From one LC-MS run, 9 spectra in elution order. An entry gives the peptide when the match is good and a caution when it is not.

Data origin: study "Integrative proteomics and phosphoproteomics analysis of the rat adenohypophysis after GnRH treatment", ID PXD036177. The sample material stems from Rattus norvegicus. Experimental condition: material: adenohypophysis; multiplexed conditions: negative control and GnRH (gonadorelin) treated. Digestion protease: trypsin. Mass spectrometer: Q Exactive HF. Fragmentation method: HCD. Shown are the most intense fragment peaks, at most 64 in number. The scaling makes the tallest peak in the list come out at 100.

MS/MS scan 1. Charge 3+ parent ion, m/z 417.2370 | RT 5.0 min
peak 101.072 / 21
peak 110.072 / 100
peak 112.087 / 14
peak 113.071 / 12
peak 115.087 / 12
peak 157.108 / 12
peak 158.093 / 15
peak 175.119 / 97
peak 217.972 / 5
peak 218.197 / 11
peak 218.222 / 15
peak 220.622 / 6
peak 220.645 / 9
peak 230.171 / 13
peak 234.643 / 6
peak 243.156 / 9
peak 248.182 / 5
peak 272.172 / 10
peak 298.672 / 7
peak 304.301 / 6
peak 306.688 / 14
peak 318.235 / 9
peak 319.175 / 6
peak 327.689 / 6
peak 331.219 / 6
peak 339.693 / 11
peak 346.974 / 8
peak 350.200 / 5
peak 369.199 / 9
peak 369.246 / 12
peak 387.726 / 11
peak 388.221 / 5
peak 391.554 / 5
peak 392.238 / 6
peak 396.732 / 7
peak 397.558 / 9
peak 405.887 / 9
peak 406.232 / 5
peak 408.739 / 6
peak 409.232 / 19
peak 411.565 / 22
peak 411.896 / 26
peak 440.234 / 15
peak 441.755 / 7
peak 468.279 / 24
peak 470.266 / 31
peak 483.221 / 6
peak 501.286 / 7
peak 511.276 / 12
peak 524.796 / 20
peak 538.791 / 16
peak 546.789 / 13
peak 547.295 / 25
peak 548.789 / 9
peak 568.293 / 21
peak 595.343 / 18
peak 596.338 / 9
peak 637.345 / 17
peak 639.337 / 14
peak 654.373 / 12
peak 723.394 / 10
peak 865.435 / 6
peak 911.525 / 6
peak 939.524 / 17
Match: [+229.1629]-THQPERPR
Probability: 45%
Identified fragments: 101.07 -> immonium Q, 110.07 -> immonium H, 112.09 -> immonium R-NH3, 157.11 -> y1-H2O, 158.09 -> y1-NH3, 175.12 -> y1, 230.17 -> cleaved tag, 234.64 -> b2++, 272.17 -> y2, 298.67 -> b3++, 319.18 -> y5-NH3++, 327.69 -> y5++, 331.22 -> b1, 411.57 -> precursor-NH3+++, 411.90 -> precursor-NH3+++ isotope, 468.28 -> b2, 596.34 -> b3, 637.35 -> y5-NH3, 654.37 -> y5

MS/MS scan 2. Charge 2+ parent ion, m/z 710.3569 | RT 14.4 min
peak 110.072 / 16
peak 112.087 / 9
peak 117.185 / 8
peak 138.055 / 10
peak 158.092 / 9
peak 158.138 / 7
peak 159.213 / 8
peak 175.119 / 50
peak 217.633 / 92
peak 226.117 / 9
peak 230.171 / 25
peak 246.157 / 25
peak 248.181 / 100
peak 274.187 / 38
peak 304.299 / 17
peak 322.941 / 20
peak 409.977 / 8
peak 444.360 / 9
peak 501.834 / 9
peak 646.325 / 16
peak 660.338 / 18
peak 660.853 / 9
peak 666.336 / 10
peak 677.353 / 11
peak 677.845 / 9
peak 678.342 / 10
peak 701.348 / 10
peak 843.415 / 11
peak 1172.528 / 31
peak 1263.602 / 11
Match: unknown

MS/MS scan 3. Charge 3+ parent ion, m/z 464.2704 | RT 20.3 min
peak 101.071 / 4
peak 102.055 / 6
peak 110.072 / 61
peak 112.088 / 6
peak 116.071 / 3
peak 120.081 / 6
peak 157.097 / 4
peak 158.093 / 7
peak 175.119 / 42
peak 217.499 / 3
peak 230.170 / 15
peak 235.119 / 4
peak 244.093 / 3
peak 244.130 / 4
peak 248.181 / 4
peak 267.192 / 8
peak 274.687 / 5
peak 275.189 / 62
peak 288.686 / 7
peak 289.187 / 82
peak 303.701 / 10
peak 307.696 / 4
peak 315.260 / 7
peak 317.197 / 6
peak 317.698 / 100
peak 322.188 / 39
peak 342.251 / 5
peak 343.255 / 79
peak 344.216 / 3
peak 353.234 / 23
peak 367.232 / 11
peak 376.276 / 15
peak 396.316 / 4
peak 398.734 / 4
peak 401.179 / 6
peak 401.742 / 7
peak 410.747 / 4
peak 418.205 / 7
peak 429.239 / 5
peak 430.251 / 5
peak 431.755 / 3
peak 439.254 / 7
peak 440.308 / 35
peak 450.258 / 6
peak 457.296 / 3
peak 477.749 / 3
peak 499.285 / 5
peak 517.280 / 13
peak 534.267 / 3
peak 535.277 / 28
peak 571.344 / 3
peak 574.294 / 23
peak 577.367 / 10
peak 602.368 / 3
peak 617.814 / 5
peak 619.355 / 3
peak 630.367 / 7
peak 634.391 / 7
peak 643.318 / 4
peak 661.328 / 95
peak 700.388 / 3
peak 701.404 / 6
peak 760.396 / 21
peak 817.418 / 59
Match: [+229.1629]-ETGIAANEK[+229.1629]
Probability: 35%
Identified fragments: 102.06 -> immonium E, 230.17 -> cleaved tag, 376.28 -> y1, 517.28 -> b3, 602.37 -> a4, 619.36 -> y3, 630.37 -> b4, 701.40 -> b5

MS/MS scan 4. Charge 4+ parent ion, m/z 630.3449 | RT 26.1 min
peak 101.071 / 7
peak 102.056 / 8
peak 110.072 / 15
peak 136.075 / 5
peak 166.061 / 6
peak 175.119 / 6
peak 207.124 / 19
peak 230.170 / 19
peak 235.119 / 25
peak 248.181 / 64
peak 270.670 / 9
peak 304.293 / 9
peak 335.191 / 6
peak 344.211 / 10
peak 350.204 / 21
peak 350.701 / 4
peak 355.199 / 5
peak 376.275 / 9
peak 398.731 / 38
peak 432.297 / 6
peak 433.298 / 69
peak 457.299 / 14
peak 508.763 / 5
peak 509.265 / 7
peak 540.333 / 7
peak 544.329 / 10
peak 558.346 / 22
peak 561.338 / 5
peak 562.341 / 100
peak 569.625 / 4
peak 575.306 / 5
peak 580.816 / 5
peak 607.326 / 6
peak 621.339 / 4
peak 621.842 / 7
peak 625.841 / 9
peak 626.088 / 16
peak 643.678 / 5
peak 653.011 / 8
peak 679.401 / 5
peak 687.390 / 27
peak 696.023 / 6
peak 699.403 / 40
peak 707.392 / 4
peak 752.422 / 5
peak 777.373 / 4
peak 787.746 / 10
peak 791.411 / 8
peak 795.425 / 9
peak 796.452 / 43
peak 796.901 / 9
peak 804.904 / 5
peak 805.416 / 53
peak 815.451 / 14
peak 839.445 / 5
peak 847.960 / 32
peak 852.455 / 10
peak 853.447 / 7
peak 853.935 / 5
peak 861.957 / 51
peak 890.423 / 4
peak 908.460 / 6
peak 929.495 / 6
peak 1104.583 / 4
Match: unknown

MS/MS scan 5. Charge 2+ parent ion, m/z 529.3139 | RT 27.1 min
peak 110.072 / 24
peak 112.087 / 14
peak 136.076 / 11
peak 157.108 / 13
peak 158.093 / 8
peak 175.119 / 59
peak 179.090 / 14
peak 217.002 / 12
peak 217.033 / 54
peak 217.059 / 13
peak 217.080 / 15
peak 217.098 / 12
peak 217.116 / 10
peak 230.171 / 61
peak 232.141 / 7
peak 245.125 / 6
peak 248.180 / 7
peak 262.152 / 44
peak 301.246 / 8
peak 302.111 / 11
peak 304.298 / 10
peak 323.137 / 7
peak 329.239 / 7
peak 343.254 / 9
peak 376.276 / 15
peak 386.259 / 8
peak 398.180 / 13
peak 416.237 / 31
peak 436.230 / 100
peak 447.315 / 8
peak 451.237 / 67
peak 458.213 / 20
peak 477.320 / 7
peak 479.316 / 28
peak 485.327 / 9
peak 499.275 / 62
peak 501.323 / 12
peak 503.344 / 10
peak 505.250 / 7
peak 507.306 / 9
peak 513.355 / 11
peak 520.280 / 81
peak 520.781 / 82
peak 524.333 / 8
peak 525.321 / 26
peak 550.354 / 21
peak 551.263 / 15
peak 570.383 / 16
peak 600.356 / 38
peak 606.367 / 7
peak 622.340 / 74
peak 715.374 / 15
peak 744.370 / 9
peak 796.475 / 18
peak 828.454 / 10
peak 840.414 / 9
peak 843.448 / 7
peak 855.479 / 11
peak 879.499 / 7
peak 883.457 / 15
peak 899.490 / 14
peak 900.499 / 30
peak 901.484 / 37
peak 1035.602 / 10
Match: [+229.1629]-LGLGPESR
Probability: 75%
Identified fragments: 112.09 -> immonium R-NH3, 157.11 -> y1-H2O, 158.09 -> y1-NH3, 175.12 -> y1, 230.17 -> cleaved tag, 245.13 -> y2-NH3, 262.15 -> y2, 343.25 -> b1, 513.36 -> b3, 570.38 -> b4, 715.37 -> y7, 796.48 -> b6

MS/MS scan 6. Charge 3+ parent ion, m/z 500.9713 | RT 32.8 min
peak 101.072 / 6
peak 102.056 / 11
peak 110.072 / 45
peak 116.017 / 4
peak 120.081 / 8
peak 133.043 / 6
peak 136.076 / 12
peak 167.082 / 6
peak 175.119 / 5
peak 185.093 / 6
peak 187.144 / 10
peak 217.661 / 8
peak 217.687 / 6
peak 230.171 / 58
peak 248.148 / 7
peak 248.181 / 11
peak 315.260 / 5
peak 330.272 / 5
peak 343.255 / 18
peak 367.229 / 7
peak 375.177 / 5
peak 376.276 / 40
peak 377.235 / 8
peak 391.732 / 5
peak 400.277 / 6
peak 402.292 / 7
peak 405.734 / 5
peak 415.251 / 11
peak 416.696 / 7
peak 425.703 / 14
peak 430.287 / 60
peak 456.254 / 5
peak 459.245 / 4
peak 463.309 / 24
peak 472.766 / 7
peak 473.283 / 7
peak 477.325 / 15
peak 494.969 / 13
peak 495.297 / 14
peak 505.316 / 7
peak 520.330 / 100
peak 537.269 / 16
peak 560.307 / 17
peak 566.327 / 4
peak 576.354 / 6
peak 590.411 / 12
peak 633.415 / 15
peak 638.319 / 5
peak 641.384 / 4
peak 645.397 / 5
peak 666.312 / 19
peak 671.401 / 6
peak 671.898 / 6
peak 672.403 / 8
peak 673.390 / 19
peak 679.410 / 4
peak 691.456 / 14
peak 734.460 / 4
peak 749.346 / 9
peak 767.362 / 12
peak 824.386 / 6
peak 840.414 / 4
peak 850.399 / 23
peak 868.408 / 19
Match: [+229.1629]-GIC[+57.0215]IHTLTK[+229.1629]
Probability: 95%
Molecular formula: C61[13C]8H119N15[15N]2O17S; Matched intensity: 32%
Identified fragments: 110.07 -> immonium H, 133.04 -> immonium C(cam), 230.17 -> cleaved tag, 376.28 -> y1, 400.28 -> b2, 405.73 -> b5++, 456.25 -> b6++, 477.33 -> y2, 494.97 -> precursor-H2O+++, 495.30 -> precursor-NH3+++, 560.31 -> b3, 590.41 -> y3, 645.40 -> a4, 673.39 -> b4, 691.46 -> y4

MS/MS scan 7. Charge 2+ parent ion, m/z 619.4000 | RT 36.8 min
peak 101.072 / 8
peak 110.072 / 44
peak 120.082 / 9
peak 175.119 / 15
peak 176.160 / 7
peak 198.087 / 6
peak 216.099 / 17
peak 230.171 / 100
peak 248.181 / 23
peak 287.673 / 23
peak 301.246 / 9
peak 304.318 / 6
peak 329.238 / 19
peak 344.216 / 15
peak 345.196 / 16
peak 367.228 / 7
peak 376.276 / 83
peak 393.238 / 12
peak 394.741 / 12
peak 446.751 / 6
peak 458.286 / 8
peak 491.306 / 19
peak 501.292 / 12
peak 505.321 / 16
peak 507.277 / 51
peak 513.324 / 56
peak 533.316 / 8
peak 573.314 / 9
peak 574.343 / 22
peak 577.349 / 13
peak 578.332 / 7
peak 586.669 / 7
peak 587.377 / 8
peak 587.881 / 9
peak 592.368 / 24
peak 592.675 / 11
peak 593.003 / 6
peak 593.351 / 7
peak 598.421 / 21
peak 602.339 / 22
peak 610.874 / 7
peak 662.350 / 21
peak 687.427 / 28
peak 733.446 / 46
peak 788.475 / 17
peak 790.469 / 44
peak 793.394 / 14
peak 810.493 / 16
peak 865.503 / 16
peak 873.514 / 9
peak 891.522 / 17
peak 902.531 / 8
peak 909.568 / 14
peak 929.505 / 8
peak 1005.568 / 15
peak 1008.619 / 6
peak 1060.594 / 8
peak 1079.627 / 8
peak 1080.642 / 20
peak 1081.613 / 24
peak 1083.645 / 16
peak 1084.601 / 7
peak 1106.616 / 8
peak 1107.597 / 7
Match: [+229.1629]-VVGTLYK[+229.1629]
Probability: 40%
Identified fragments: 230.17 -> cleaved tag, 301.25 -> a1, 329.24 -> b1, 376.28 -> y1, 810.49 -> y5, 909.57 -> y6

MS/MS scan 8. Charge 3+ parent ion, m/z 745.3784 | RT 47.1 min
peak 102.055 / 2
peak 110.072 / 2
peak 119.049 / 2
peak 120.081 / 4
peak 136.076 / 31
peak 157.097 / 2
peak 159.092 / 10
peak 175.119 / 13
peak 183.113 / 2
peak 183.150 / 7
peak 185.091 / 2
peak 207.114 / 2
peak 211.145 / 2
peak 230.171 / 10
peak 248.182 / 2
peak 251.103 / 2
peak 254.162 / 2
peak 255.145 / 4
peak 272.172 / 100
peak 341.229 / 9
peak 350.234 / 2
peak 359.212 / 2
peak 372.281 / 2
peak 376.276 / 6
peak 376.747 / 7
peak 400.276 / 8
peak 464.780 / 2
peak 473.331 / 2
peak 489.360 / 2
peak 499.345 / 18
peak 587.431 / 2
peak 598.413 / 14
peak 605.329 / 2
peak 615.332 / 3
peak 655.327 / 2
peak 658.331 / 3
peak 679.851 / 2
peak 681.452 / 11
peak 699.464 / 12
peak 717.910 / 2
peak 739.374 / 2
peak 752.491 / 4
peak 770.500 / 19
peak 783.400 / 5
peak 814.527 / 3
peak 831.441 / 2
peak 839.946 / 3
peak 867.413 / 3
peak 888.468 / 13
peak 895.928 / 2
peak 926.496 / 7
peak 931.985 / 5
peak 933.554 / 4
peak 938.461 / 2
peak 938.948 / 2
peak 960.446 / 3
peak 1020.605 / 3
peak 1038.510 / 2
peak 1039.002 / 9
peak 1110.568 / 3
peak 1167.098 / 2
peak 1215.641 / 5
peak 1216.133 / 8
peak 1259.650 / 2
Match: unidentified

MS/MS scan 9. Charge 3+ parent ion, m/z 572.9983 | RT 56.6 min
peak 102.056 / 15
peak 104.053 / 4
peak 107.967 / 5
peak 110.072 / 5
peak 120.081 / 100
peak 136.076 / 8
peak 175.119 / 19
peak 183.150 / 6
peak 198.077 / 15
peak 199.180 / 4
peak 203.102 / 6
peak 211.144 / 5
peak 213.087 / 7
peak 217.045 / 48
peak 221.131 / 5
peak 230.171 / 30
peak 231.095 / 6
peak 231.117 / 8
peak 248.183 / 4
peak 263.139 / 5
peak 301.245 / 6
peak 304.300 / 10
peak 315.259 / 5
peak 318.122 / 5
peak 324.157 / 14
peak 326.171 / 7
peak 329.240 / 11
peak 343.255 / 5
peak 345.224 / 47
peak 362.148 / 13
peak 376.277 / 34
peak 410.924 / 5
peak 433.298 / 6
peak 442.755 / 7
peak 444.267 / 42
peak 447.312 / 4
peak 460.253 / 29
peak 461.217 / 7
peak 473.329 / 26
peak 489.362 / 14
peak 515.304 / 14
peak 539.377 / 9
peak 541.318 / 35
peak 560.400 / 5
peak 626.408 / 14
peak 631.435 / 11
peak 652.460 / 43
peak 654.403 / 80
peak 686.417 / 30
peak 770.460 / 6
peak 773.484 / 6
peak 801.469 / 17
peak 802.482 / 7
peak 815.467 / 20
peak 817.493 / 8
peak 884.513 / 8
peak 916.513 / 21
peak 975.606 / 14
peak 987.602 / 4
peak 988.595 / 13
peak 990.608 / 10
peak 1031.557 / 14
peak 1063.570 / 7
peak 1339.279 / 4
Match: not identified